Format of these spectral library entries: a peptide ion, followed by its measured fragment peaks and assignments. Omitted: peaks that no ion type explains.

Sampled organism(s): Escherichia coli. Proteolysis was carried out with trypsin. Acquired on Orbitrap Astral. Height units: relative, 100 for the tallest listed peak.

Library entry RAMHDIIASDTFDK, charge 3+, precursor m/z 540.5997
110.071 / 9 "immonium H"
120.081 / 5 "immonium F"
129.102 / 5 "y1-H2O"
130.086 / 4 "y1-NH3"
147.113 / 8 "y1"
157.133 / 3 "int IA-CO"
185.128 / 2 "int IA"
199.180 / 2 "int II-CO"
203.066 / 1 "int SD"
217.082 / 3 "int DT"
227.175 / 2 "int II"
228.145 / 1 "b2"
244.129 / 1 "y2-H2O"
248.626 / 16 "b4²⁺"
253.093 / 3 "int HD"
262.139 / 14 "y2"
263.102 / 1 "int FD"
286.103 / 1 "int SDT-H2O"
304.113 / 2 "int SDT"
306.139 / 100 "b5²⁺"
331.190 / 2 "a3"
359.185 / 11 "b3"
362.681 / 34 "b6²⁺"
364.150 / 4 "int DTF"
375.151 / 4 "int ASDT"
409.208 / 9 "y3"
419.223 / 5 "b7²⁺"
454.742 / 4 "b8²⁺"
468.249 / 2 "a4"
496.245 / 10 "b4"
498.257 / 2 "b9²⁺"
510.255 / 10 "y4"
555.770 / 3 "b10²⁺"
597.290 / 2 "b11-H2O²⁺"
606.296 / 1 "b11²⁺"
611.271 / 46 "b5"
625.280 / 4 "y5"
694.302 / 2 "y6-H2O"
712.314 / 14 "y6"
724.354 / 16 "b6"
765.340 / 3 "y7-H2O"
783.351 / 32 "y7"
837.439 / 2 "b7"
896.435 / 18 "y8"
1009.520 / 3 "y9"
1124.547 / 1 "y10"
Chance of being right: 99%